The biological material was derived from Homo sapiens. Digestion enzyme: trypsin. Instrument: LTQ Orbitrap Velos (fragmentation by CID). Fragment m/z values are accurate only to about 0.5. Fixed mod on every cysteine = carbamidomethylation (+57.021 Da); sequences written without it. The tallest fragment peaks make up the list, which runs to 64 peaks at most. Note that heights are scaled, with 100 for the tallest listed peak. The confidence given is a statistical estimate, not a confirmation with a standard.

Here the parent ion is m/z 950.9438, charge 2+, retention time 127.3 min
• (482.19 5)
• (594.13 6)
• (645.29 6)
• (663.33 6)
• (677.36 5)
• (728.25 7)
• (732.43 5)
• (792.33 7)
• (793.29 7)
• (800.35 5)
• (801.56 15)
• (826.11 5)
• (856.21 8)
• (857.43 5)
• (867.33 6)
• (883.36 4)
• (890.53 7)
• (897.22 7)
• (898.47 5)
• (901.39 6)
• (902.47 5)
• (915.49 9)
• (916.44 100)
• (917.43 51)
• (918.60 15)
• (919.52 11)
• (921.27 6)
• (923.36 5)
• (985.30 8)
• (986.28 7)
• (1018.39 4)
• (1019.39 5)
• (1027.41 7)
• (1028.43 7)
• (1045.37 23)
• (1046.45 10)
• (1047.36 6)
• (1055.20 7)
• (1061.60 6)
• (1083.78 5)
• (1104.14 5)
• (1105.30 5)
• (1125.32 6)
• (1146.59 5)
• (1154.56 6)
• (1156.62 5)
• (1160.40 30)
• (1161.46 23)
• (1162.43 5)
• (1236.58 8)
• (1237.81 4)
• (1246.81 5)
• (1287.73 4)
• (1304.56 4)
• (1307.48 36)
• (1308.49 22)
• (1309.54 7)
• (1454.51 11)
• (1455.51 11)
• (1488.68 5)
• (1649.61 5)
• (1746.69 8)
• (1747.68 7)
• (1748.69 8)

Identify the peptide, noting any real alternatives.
{"ADIFM[+15.9949]FDEPSSYLDVK[+8.0142]": 0.99}

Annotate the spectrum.
y4 482.19 | b5 594.13 | y5 645.29 | y13(2+) 801.56 | b7 856.21 | y8-H2O 898.47 | y15(2+) 915.49 | y8 916.44 | y8 M+1 917.43 | b8 985.30 | y9-H2O 1027.41 | y9 1045.37 | y9 M+1 1046.45 | y10 1160.40 | y10 M+1 1161.46 | y11 1307.48 | y11 M+1 1308.49 | y12 1454.51 | y12 M+1 1455.51 | b15 1746.69 | b15 M+1 1747.68